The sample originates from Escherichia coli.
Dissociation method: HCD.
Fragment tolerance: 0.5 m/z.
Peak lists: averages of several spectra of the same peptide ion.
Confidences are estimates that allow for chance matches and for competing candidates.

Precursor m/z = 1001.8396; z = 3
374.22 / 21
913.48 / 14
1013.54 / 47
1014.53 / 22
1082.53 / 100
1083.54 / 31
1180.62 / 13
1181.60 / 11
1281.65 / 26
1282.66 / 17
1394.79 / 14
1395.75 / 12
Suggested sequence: KTAEDYL[+6.0201]GEPVTEAVITVPAYFNDAQR, probability 0.60
Marked peaks: y3 (374.22), y7 (913.48), y10 (1180.62), y11 (1281.65), y12 (1394.79), b9 (1013.54), a10 (1082.53), b9 isotope (1014.53), y10 isotope (1181.60), y11 isotope (1282.66), y12 isotope (1395.75)